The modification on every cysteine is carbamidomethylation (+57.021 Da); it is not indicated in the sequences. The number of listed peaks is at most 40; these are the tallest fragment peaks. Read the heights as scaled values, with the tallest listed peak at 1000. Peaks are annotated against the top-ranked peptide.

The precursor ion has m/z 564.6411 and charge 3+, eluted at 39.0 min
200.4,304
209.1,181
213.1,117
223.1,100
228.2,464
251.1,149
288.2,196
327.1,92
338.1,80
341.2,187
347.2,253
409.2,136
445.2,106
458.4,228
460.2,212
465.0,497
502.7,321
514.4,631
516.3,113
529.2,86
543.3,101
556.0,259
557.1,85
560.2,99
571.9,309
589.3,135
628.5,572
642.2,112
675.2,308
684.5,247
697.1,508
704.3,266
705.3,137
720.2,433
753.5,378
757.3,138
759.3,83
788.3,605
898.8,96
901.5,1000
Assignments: 209.1 (y3 2+) | 288.2 (y2) | 409.2 (y6 2+ or a4) | 465.0 (y11 3+) | 502.7 (b9 2+ or y12 3+) | 514.4 (y8 2+) | 571.9 (y9 2+) | 628.5 (y10 2+) | 697.1 (y11 2+) | 753.5 (y12 2+) | 759.3 (b13 2+)
Candidate: SVLHIDLPERDELR - 0.99
Calculated monoisotopic mass: 1690.9002 Da
Cleavages seen: 8 of 13
Protein match: Transcriptional regulator CtsR (ctsR, P37568)
Residues: 127-140
Neutral mass: 1690.901 Da
Residues whose order the peaks leave open: S1-V2, L7-D11

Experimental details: organism=Bacillus subtilis subsp. subtilis NCIB 3610 = ATCC 6051 = DSM 10. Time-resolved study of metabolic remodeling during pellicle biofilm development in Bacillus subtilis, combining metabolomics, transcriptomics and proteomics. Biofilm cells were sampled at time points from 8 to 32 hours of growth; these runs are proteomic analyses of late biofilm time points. Conditions of this sample: strain: NCIB 3610; material: pellicle biofilm cells; time: 32 h. For digestion, trypsin was used. Peptide fragmentation: HCD. Expect fragment mass errors of up to 0.5 m/z.